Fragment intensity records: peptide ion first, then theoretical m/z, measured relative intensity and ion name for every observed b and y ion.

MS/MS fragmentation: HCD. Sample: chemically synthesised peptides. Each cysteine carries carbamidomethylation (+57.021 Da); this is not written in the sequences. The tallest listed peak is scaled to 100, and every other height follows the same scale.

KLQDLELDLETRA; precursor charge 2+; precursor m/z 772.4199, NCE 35
242.186 (33) <b2>
246.156 (8) <y2>
347.204 (85) <y3>
370.245 (29) <b3>
476.246 (19) <y4>
485.272 (31) <b4>
589.330 (100) <y5>
598.356 (10) <b5>
599.322 (4) <b10^2>
651.830 (2) <y11^2>
704.357 (46) <y6>
727.398 (8) <b6>
727.896 (4) <b12^2>
817.441 (60) <y7>
840.483 (4) <b7>
946.484 (58) <y8>
955.509 (10) <b8>
1059.568 (56) <y9>
1068.594 (2) <b9>
1174.595 (52) <y10>
1197.636 (4) <b10>
1302.654 (38) <y11>
1415.738 (12) <y12>

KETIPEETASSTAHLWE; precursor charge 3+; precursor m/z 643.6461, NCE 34
148.060 (80) <y1>
258.145 (31) <b2>
334.140 (16) <y2>
349.690 (4) <b6^2>
359.193 (12) <b3>
414.211 (6) <b7^2>
447.224 (4) <y3>
464.735 (10) <b8^2>
472.277 (100) <b4>
569.329 (12) <b5>
584.283 (18) <y4>
655.320 (24) <y5>
673.328 (8) <b13^2>
698.372 (45) <b6>
741.857 (14) <b14^2>
756.367 (41) <y6>
798.399 (4) <b15^2>
827.415 (35) <b7>
843.400 (16) <y7>
928.462 (14) <b8>
930.432 (33) <y8>
999.499 (6) <b9>
1001.469 (10) <y9>
1102.516 (4) <y10>
1345.648 (2) <b13>

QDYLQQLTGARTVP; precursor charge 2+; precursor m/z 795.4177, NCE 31
244.093 (51) <b2>
407.156 (74) <b3>
472.288 (18) <y4>
520.240 (19) <b4>
543.325 (9) <y5>
600.346 (55) <y6>
648.299 (10) <b5>
701.394 (100) <y7>
776.357 (5) <b6>
814.478 (81) <y8>
889.441 (3) <b7>
942.537 (94) <y9>
1070.595 (86) <y10>
1183.679 (41) <y11>
1346.743 (14) <y12>
1461.770 (4) <y13>

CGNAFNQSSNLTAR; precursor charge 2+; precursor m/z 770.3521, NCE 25
175.119 (10) <y1>
218.059 (12) <b2>
246.156 (15) <y2>
332.102 (35) <b3>
347.204 (32) <y3>
403.139 (46) <b4>
460.288 (10) <y4>
550.208 (22) <b5>
569.286 (3) <y10^2>
574.331 (11) <y5>
604.805 (1) <y11^2>
661.363 (25) <y6>
661.826 (6) <y12^2>
664.251 (11) <b6>
690.337 (4) <y13^2>
748.395 (69) <y7>
792.309 (11) <b7>
876.453 (46) <y8>
879.341 (5) <b8>
990.496 (100) <y9>
1137.565 (73) <y10>
1193.500 (7) <b11>
1208.602 (28) <y11>
1294.548 (4) <b12>
1322.645 (6) <y12>
1365.585 (1) <b13>

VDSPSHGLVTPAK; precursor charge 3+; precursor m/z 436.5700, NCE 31
147.113 (47) <y1>
215.103 (43) <b2>
218.150 (18) <y2>
302.135 (3) <b3>
315.203 (100) <y3>
411.745 (58) <y8^2>
416.250 (32) <y4>
455.261 (19) <y9^2>
503.788 (69) <y10^2>
515.319 (9) <y5>
547.304 (49) <y11^2>
604.817 (38) <y12^2>
628.403 (10) <y6>
685.424 (60) <y7>
793.384 (13) <b8>
822.483 (22) <y8>
909.515 (24) <y9>
1006.568 (8) <y10>